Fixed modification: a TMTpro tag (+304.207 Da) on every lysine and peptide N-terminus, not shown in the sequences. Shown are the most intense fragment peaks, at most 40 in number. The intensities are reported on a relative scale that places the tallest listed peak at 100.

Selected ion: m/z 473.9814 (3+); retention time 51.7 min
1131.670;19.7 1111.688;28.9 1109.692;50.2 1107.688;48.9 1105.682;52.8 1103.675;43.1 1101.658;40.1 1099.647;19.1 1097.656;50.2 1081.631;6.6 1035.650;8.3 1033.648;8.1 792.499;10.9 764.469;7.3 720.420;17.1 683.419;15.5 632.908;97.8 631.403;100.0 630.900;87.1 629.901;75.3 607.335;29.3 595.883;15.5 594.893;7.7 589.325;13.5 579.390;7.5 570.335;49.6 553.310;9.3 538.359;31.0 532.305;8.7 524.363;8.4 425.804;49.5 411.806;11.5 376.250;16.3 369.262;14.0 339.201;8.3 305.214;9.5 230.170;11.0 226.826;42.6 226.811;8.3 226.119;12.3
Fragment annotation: 570.335 y(5), 683.419 y(6), 369.262 b(1)²⁺, 425.804 b(2)²⁺, 538.359 b(4)²⁺, 553.310 y(5)-NH3, 305.214 whole tag
Ranked matches: {"KIPQIGR": 0.50, "KIPQLGR": 0.50}

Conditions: Species of origin: Bdellovibrio bacteriovorus HD100. For digestion, trypsin was used. Instrument = Orbitrap Fusion Lumos.